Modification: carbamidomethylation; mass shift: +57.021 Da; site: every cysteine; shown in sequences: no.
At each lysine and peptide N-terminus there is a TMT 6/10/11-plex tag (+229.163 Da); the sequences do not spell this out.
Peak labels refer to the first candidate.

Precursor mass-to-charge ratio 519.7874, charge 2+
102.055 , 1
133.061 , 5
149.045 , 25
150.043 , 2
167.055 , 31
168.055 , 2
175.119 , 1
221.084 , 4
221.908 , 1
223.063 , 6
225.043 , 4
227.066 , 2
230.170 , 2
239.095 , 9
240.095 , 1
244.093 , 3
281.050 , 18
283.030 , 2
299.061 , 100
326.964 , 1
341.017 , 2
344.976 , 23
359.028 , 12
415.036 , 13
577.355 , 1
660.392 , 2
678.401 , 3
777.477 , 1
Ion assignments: 133.061 y1 +N, 577.355 b3 +FSL, 678.401 b4 +T, 777.477 b5 +V, 244.093 y2-H2O, 660.392 b4-H2O, 102.055 imm. E, 230.170 intact tag
Assignment: FSLTVEN - moderate
Precursor neutral mass: 1037.560 Da

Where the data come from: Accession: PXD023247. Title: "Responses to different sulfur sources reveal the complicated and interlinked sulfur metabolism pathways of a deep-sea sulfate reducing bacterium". Sample species: Oceanidesulfovibrio marinus. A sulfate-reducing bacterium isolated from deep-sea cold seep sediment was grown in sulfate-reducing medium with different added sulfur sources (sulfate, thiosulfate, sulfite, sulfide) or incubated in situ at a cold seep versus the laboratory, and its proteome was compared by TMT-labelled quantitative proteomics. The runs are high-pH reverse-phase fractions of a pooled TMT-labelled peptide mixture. The sample: run type: fraction series; strain: CS1; material: cells. Digestion: trypsin. Instrument: Q Exactive Plus; fragmentation: HCD.